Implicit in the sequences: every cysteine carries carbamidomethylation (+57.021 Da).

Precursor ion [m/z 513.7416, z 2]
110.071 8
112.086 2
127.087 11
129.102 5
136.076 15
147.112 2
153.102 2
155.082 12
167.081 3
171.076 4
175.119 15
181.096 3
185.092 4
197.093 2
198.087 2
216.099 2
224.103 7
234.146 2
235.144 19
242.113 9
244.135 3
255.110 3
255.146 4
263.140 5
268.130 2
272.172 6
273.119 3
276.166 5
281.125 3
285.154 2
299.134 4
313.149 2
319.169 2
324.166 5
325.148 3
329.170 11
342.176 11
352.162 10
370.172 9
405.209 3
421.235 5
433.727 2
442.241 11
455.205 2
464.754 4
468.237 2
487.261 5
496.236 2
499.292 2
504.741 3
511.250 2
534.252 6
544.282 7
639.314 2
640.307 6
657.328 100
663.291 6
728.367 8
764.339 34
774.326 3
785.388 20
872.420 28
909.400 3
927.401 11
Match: VYTEEETR
P(correct): 99%
Molecular formula: C43H67N11O18
Theoretical neutral mass: 1025.4666 Da
Intensity explained: 26%
Cleavages seen: 7 of 7
Precursor neutral mass: 1025.469 Da
Residues whose order the peaks leave open: none
Fragment assignments:
immonium R-NH3	112.086
immonium Y	136.076
y1	175.119
a2	235.144
b2	263.140
y2	276.166
y3	405.209
y7-H2O++	455.205
prec-H2O++	504.741
y4	534.252
y5	663.291
y6	764.339
y7-H2O	909.400
y7	927.401

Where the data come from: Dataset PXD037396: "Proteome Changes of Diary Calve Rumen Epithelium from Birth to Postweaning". Sample organism: Bos taurus. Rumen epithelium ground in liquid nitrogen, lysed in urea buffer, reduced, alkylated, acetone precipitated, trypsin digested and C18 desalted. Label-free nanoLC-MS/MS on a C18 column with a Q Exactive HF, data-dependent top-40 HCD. Experimental condition: strain: Holstein; material: rumen epithelium. The proteins underwent trypsin digestion. Tandem mass spectra were obtained on Q Exactive HF by means of HCD fragmentation.